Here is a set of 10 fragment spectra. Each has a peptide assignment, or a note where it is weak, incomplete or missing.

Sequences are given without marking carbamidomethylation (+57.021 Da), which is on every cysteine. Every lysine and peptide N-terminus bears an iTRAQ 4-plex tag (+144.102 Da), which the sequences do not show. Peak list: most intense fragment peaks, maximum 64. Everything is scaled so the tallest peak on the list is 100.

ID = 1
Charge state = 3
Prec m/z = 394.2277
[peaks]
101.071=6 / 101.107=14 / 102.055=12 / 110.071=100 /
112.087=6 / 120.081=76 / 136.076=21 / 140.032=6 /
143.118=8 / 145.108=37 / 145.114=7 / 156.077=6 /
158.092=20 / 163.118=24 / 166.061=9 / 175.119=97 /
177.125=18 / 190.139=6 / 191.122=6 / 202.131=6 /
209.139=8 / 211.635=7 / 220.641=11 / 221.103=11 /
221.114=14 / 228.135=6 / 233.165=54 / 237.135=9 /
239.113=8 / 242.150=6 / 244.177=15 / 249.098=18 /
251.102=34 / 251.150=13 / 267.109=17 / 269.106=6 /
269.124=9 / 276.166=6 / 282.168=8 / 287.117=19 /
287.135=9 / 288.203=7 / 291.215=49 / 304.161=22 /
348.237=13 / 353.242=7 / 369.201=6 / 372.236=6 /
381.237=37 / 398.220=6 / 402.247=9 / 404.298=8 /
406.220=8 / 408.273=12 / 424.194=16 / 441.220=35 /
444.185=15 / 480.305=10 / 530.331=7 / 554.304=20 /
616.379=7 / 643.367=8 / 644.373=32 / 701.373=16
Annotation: y1 +R = 175.119, y2 +E = 304.161, y3 +H = 441.220, y3^2+ = 221.114, y4 +I = 554.304, y5 +F = 701.373, b1 +V = 244.177, b2 +H = 381.237, b2^2+ = 191.122, b3 +V = 480.305, y1-17 = 158.092, y2-17 = 287.135, y3-17 = 424.194, a2 = 353.242, HV-28 internal = 209.139, HV internal = 237.135, HE-28 internal = 239.113, HE-18 internal = 249.098, IH internal = 251.150, HE internal = 267.109, FIH internal = 398.220, immonium E = 102.055, immonium H = 110.071, immonium R-17 = 112.087, immonium F = 120.081, intact tag = 145.108
Possible sequences:
#1 VHVFIHER (confidence 99%)
Formula: C52[13C]3H85N16[15N]O12; Calculated mass: 1179.6635 Da

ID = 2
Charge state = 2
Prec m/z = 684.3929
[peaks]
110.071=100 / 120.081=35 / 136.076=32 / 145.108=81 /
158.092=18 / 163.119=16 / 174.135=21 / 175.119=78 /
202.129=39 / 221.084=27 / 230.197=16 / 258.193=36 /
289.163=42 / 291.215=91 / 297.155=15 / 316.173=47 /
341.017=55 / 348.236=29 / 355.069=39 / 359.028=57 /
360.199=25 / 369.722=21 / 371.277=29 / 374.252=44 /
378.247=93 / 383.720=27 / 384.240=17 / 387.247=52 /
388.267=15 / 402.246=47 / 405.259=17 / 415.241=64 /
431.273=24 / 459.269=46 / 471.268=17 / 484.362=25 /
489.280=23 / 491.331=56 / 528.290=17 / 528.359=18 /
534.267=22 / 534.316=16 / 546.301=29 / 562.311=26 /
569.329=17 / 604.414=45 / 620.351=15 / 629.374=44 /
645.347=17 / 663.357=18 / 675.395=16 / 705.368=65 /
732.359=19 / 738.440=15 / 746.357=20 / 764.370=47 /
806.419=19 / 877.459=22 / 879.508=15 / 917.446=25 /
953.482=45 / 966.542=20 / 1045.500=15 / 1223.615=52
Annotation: y1 +K = 291.215, y2 +S = 378.247, y3 +L = 491.331, y4 +I = 604.414, y6 +GW(diox) = 879.508, y7 +S = 966.542, b1 +G = 202.129, b2 +S = 289.163, b3 +L = 402.246, b4 +S = 489.280, b5 +G = 546.301, b6 +W(diox) = 764.370, b7 +I = 877.459, b3-18 = 384.240, b4-18 = 471.268, b5-18 = 528.290, b6-18 = 746.357, a1 = 174.135, a3 = 374.252, parent-18^2+ = 675.395, intact tag = 145.108
Possible sequences:
#1 GSLSGW(diox)ILSK (confidence 90%)
Formula: C56[13C]6H102N14[15N]2O18; Calculated mass: 1366.7700 Da

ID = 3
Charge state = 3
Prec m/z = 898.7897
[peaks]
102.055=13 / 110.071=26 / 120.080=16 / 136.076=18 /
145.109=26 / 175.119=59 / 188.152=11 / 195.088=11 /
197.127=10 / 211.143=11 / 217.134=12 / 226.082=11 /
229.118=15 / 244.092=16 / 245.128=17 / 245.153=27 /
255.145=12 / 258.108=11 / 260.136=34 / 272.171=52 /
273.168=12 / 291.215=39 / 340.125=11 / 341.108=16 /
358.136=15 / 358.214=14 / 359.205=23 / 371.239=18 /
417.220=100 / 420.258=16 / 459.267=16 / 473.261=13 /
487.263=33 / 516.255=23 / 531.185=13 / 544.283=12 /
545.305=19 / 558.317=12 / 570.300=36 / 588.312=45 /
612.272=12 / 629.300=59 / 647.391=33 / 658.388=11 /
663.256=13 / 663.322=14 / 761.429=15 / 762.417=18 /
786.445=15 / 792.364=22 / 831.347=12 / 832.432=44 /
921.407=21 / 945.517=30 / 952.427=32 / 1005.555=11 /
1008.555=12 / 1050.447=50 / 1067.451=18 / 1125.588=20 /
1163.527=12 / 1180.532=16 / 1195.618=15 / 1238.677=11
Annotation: y1 +R = 175.119, y4 +GGQ = 417.220, y6 +PD = 629.300, y9 +GHE = 952.427, y10 +D = 1067.451, y11 +L = 1180.532, b1 +D = 260.136, b2 +V = 359.205, b3 +Q = 487.263, b4 +T = 588.312, b6 +PF = 832.432, b7 +L = 945.517, y6-17 = 612.272, b4-18 = 570.300, a3 = 459.267, GH internal = 195.088, PF-28 internal = 217.134, VE internal = 229.118, PF internal = 245.128, DGGQ internal = 358.136, PFL internal = 358.214, immonium E = 102.055, immonium H = 110.071, immonium F = 120.080, intact tag = 145.109
Possible sequences:
#1 DVQTPFLVELEVLDGHEPDGGQR (confidence 90%)
Formula: C115[13C]3H184N31[15N]O40; Calculated mass: 2693.3419 Da

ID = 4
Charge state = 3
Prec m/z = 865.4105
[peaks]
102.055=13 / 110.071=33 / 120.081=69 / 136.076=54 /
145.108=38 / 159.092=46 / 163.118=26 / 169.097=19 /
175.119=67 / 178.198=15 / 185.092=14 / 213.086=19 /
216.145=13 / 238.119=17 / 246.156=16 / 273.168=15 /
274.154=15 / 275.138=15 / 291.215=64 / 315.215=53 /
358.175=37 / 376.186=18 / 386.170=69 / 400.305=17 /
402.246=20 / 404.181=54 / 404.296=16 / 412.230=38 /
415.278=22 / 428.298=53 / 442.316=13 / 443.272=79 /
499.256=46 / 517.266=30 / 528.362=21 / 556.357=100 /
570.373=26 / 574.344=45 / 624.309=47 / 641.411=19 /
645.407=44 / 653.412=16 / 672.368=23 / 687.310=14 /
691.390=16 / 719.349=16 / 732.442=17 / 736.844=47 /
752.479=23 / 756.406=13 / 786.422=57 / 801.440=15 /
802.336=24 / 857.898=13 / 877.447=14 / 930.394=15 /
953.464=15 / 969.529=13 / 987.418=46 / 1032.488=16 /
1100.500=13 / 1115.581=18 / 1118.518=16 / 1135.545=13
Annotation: y1 +R = 175.119, y8 = 1118.518, b2 +VA = 315.215, b3 +I = 428.298, b5 +DE = 672.368, y8-18 = 1100.500, a3 = 400.305, immonium E = 102.055, immonium W = 159.092, intact tag = 145.108
Possible sequences:
#1 VAIDETWDSQSVSPWWQQMR with an M+1 precursor (confidence 40%)
#2 VAIDETWDSQ(deam)SVSPWWQQMR (confidence 5%)

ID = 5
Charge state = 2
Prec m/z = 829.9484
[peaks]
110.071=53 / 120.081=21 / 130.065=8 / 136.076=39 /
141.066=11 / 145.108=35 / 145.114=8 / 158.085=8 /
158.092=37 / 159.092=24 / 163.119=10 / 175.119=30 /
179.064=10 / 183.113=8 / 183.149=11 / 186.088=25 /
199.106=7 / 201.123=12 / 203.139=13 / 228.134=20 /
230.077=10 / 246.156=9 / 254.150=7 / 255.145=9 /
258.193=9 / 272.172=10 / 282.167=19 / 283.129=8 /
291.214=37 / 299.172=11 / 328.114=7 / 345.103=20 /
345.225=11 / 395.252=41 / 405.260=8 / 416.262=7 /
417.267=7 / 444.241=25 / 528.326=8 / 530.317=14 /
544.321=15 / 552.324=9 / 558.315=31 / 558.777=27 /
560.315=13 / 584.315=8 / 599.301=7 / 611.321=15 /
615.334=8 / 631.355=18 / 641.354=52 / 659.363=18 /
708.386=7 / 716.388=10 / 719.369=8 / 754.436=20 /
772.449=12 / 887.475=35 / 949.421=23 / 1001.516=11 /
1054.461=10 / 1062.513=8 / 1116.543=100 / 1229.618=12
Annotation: y2 +AL = 203.139, b1 +H = 282.167, b2 +L = 395.252, b3 +Y = 558.315, b4 +T = 659.363, b5 +L = 772.449, b6 +D = 887.475, b8 +GG = 1001.516, b9 +D = 1116.543, b9^2+ = 558.777, b10 +I = 1229.618, y3-18 = 299.172, b4-18 = 641.354, b5-18 = 754.436, a3 = 530.317, NA-28 internal = 158.092, NA internal = 186.088, IN internal = 228.134, DGG internal = 230.077, DGGD internal = 345.103, immonium H = 110.071, immonium Y = 136.076, intact tag = 145.108
Possible sequences:
#1 HLYTLDGGDIINAL (confidence 99%)
Formula: C72[13C]3H119N18[15N]O23; Calculated mass: 1657.8797 Da; Termini: one end was not made by the enzyme

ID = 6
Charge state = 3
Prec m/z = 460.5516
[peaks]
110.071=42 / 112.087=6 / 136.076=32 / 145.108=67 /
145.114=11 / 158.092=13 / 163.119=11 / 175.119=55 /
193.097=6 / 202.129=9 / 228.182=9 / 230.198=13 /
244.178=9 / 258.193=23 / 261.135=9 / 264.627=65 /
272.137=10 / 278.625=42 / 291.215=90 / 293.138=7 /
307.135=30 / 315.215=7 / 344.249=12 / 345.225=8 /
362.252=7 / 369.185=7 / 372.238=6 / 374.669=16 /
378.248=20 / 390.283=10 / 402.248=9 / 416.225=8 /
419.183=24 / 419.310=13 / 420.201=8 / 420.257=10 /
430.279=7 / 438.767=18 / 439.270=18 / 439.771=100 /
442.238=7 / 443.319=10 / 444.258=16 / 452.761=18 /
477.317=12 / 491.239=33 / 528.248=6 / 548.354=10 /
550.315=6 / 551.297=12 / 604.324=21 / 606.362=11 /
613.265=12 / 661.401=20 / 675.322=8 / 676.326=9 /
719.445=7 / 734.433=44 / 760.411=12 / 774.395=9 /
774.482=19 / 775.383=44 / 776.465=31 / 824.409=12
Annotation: y1 +R = 175.119, y3 +MN = 420.201, y4 +A = 491.239, y5 +L = 604.324, y7 +GY = 824.409, b3 +CGG = 419.183, b4^2+ +H = 278.625, b5 +G = 613.265, b5^2+ = 307.135, y1-17 = 158.092, y2-17 = 272.137, immonium H = 110.071, immonium R-17 = 112.087, immonium Y = 136.076, intact tag = 145.108
Possible sequences:
#1 CGGHGYLAMNR (confidence 99%)
Formula: C54[13C]3H90N19[15N]O16S2; Calculated mass: 1378.6356 Da; Termini: one end was not made by the enzyme

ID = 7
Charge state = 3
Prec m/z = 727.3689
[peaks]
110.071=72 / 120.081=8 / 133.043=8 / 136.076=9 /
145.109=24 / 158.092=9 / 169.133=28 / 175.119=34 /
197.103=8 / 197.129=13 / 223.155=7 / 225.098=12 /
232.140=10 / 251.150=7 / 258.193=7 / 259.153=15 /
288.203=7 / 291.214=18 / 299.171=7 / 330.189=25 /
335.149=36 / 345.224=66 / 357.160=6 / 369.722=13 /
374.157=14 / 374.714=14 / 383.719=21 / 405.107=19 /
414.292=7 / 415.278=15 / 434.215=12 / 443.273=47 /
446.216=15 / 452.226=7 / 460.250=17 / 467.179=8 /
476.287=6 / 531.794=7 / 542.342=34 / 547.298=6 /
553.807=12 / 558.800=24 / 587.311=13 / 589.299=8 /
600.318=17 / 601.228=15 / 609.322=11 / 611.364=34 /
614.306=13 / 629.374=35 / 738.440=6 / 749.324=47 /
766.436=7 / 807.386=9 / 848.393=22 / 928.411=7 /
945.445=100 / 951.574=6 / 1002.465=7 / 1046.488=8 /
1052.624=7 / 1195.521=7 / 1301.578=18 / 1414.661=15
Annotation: y1 +R = 175.119, y2 +G = 232.140, y3 +I = 345.224, y4 +D = 460.250, y5 +E = 589.299, y6 +C = 749.324, y7 +V = 848.393, y8 +P = 945.445, y9 +T = 1046.488, y12 +DGT(-h2o) = 1301.578, y13 +L = 1414.661, b1 +N = 259.153, b2 +A = 330.189, b3 +L = 443.273, b4 +V = 542.342, b5 +S = 629.374, b6 +H = 766.436, b6^2+ = 383.719, y1-17 = 158.092, y8-17 = 928.411, b5-18 = 611.364, b6-18^2+ = 374.714, b10-18^2+ = 558.800, b11-18^2+ = 609.322, a3 = 415.278, a6 = 738.440, PV-28 internal = 169.133, SH-28 internal = 197.103, PV internal = 197.129, HL-28 internal = 223.155, SH internal = 225.098, HL internal = 251.150, PVC internal = 357.160, CED internal = 405.107, PVCED internal = 601.228, immonium H = 110.071, immonium C(cam) = 133.043, intact tag = 145.109
Possible sequences:
#1 NALVSHLDGT(-h2o)TPVCEDIGR (confidence 45%)
#2 NALVSHLD(-h2o)GTTPVCEDIGR (confidence 40%)

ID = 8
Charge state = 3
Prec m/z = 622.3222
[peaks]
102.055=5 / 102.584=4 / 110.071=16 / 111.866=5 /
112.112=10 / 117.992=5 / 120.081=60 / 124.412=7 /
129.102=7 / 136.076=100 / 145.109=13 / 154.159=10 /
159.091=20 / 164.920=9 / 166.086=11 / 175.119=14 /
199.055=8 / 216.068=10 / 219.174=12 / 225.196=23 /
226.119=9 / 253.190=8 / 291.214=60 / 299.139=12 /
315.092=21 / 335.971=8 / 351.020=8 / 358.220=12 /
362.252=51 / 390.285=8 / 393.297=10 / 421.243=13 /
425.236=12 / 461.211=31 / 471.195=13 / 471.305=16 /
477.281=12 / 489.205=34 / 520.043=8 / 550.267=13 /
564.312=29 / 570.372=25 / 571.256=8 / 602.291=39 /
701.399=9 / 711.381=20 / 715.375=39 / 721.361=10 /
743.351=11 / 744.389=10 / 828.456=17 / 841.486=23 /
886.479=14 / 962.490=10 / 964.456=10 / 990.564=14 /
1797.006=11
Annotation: y1 +K = 291.214, y2 +A = 362.252, y3 +D = 477.281, y4 +S = 564.312, y5 +F = 711.381, b3 +N(deam)ND = 489.205, b4 +L = 602.291, b5 +I = 715.375, b6 +L = 828.456, b3-18 = 471.195, a3 = 461.211, immonium F = 120.081, immonium Y = 136.076, intact tag = 145.109
Possible sequences:
#1 N(deam)NDLILYYFSDAK (confidence 50%)
#2 NN(deam)DLILYYFSDAK (confidence 50%)

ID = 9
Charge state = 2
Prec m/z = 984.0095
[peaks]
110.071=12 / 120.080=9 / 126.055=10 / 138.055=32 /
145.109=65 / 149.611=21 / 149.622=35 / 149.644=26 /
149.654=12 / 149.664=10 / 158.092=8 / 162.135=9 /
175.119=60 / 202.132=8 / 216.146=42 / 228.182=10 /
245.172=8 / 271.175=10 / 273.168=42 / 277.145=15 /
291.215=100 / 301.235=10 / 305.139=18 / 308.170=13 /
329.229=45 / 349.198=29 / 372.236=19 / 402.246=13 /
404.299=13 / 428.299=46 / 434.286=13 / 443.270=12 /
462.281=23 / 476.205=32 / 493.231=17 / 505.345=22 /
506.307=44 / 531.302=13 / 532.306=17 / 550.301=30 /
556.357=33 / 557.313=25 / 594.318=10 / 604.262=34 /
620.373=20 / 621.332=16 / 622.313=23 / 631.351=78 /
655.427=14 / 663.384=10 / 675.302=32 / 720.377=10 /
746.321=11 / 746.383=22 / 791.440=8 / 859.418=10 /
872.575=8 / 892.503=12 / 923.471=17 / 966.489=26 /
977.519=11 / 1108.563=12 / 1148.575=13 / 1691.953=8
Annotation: y1 +R = 175.119, y6 = 631.351, y7 +N(deam) = 746.383, y11 = 1148.575, b1 +Q = 273.168, b2 +V = 372.236, b3 +A = 443.270, b4 +N = 557.313, b5 +Y = 720.377, b8 +VTG = 977.519, b9 +M = 1108.563, y1-17 = 158.092, y2-17 = 271.175, a1 = 245.172, intact tag = 145.109
Possible sequences:
#1 QVANYVTGMIN(deam)GNTAIR (confidence 90%)
Formula: C81[13C]3H139N24[15N]O27S; Calculated mass: 1966.0064 Da

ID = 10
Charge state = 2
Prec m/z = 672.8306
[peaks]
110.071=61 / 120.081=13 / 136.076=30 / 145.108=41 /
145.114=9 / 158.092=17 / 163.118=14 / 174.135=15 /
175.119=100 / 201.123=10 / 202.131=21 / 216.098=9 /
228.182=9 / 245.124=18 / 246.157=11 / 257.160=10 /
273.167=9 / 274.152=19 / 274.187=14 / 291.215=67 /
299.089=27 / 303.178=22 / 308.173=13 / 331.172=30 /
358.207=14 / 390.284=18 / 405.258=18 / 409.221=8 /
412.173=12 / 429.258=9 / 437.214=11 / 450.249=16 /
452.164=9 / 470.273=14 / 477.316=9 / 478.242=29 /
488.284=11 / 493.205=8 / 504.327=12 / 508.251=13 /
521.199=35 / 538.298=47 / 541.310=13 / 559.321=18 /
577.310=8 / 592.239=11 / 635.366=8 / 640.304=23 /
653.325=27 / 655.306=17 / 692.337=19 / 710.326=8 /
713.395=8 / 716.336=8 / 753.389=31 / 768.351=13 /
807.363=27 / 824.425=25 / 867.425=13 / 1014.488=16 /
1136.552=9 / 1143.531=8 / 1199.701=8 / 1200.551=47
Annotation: y1 +R = 175.119, y2 +V = 274.187, y4 +YT = 538.298, y5 +D = 653.325, y6 +D = 768.351, y7 +V = 867.425, y8 +F = 1014.488, y9 +E = 1143.531, b1 +G = 202.131, b2 +E = 331.172, b3 +F = 478.242, b4 +V = 577.310, b5 +D = 692.337, b6 +D = 807.363, y1-17 = 158.092, y2-17 = 257.160, y3-17 = 358.207, a1 = 174.135, a2 = 303.178, a3 = 450.249, TV internal = 201.123, immonium F = 120.081, immonium Y = 136.076, intact tag = 145.108
Possible sequences:
#1 GEFVDDYTVR (confidence 99%)
Formula: C57[13C]3H89N14[15N]O20; Calculated mass: 1343.6479 Da; Termini: one end was not made by the enzyme

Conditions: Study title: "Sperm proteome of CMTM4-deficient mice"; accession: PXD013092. The sample material stems from Mus musculus. Experimental condition: material: sperm; itraq mix: Cmtm4 knockout and wild type. Proteins were digested with trypsin. Instrument = Q Exactive.